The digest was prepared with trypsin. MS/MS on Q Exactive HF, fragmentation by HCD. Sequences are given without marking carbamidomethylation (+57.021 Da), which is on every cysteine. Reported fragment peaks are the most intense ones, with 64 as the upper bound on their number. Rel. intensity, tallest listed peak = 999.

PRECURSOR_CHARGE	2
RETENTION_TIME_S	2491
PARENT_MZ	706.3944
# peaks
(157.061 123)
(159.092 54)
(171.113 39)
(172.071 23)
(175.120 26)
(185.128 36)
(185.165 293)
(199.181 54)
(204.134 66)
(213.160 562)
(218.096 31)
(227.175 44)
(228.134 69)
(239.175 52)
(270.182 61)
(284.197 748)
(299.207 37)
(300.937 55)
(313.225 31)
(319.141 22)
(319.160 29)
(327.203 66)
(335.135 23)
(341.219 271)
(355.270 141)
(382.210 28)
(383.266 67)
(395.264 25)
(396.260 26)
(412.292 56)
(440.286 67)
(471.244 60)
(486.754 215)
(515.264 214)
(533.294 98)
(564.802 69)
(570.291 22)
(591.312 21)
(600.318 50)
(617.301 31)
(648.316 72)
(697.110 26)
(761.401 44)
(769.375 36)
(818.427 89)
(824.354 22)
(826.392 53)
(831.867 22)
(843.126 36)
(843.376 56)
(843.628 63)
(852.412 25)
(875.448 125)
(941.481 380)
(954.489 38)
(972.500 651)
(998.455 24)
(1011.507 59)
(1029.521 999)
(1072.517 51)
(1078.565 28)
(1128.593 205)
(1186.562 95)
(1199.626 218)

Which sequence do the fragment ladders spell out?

In neutral form, the 2+ precursor at m/z 706.3944 has a mass of 1410.774 Da.

Start at 19.018 (water plus a proton) and follow the y series from the C-terminus:
y2 204.134: +185.116 = perhaps G + K (order unknown)
y3 319.160: +115.026 = D
y(n) 533.294: +214.134 = perhaps L/I + T (order unknown)
y(n) 648.316: +115.022 = D
y(n) 761.401: +113.085 = L/I
y(n) 818.427: +57.026 = G
y(n) 875.448: +57.021 = G
y(n) 972.500: +97.052 = P
y(n) 1029.521: +57.021 = G
y(n) 1128.593: +99.072 = V
y(n) 1199.626: +71.033 = A
Whole peptide (MH+) minus the last y ion: 212.16 = perhaps L/I + V (order unknown)

b series, reading in from the N-terminus, initial value a proton (1.007):
b2 213.160: +212.153 = perhaps L/I + V (order unknown)
b3 284.197: +71.037 = A
b4 383.266: +99.069 = V
b5 440.286: +57.020 = G

Result: <212.153>AVGPGGLD<214.134>D<185.116>, incomplete where a mass is shown. L stands for leucine or isoleucine, which have the same mass.

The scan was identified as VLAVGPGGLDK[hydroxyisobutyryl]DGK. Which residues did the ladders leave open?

The gap of 212.153 is VL, calculated 212.152.
The gap of 214.134 is K[hydroxyisobutyryl], calculated 214.132.
The gap of 185.116 is GK, calculated 185.116.
Whole peptide: calculated 1410.772 Da, measured 1410.774.

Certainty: 90%
Fragment assignments:
171.113,internal AV
185.128,internal LA
185.165,a(2)
204.134,y(2)
213.160,b(2)
228.134,internal AVG
284.197,b(3)
319.160,y(3)
341.219,internal LAVG
355.270,a(4)
383.266,b(4)
412.292,a(5)
440.286,b(5)
486.754,y(9)++
515.264,y(10)++
533.294,y(4)
564.802,y(11)++
591.312,y(12)-H2O++
600.318,y(12)++
648.316,y(5)
761.401,y(6)
818.427,y(7)
875.448,y(8)
954.489,y(9)-H2O
972.500,y(9)
1011.507,y(10)-H2O
1029.521,y(10)
1128.593,y(11)
1199.626,y(12)